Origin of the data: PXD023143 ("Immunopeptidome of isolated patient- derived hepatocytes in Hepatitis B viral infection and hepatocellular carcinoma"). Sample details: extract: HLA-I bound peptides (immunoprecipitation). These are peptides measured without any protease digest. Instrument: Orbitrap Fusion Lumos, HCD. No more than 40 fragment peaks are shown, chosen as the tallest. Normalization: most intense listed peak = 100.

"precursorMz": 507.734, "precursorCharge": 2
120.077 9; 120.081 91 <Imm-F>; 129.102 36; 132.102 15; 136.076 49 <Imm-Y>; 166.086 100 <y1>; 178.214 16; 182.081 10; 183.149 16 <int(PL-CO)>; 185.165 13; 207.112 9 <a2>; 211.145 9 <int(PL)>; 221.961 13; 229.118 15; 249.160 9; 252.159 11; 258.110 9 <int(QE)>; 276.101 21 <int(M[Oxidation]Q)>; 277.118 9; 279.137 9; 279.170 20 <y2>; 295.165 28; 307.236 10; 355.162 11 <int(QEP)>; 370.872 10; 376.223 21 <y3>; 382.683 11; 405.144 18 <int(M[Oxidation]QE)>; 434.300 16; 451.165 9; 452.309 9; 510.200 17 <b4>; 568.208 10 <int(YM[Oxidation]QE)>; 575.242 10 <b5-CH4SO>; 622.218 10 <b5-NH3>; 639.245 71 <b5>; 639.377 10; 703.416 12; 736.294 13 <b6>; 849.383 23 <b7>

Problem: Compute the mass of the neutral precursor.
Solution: 1013.453 Da [(m/z − 1.00728) × 2].

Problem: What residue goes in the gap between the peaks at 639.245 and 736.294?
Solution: Between the peaks lies a gap of 97.049, matching proline (P), for which the residue mass is 97.053.

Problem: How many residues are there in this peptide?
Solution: The peptide is 8 residues long.

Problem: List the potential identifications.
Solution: AYM[Oxidation]QEPLF - 99%

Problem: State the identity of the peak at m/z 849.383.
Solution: The signal at m/z 849.383 is annotated b7: the first 7 residues (AYMQEPL), charge 1+.

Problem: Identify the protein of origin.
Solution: Zinc finger HIT domain-containing protein 3 (ZNHIT3, Q15649), residues 129 to 136.

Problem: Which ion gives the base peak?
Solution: m/z 166.086 is assigned as y1, that is, the last residue (F), charge 1+.

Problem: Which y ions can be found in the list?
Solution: y1, y2 and y3.